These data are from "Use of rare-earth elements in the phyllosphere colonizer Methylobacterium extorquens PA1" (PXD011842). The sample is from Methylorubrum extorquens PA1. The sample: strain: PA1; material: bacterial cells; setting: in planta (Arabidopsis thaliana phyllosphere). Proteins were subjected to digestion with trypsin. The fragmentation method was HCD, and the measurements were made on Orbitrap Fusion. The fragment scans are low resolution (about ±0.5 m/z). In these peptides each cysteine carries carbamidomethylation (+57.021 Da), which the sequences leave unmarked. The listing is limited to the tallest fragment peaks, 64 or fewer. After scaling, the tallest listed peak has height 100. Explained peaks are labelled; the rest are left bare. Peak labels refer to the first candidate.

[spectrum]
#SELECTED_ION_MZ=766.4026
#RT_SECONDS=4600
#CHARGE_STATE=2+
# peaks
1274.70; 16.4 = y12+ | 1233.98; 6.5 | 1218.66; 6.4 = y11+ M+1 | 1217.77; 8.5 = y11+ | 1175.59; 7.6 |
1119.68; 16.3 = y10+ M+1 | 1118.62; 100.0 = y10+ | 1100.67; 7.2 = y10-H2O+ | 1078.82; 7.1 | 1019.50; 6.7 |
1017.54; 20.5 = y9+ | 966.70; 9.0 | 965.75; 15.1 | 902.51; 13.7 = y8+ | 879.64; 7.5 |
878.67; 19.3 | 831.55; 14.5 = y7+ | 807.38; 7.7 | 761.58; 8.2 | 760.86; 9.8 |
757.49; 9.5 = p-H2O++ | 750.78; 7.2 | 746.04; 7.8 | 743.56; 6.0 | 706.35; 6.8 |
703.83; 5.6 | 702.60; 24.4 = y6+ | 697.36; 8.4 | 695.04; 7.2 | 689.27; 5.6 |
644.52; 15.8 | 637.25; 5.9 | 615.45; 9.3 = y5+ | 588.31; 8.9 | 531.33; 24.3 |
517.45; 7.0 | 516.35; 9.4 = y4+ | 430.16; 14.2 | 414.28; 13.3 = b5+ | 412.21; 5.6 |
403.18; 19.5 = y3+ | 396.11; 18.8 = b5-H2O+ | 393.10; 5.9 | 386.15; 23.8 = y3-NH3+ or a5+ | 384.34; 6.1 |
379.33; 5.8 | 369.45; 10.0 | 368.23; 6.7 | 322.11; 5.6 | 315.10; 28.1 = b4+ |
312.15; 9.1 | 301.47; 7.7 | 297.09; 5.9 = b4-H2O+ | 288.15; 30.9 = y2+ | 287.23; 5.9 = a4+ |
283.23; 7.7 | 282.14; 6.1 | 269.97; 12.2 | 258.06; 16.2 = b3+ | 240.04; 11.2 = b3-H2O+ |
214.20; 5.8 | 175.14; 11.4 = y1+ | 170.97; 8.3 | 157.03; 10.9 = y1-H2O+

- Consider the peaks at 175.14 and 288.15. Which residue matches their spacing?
  Between the peaks lies a gap of 113.01, matching leucine or isoleucine (L/I), for which the residue mass is 113.08.

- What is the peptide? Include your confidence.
  GSLGVTDAESVLDLR
Match probability: 0.99
Other possibilities: none

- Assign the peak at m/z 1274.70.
  It is y12+ at m/z 1274.70: the last 12 residues (GVTDAESVLDLR), charge 1+.

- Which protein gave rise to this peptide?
  Uncharacterized protein (BK022_15125, A0A1S1P3Z5), residues 14 to 28.

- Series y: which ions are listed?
  y1, y2, y3, y4, y5, y6, y7, y8, y9, y10, y11 and y12.

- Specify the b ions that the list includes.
  b3, b4 and b5.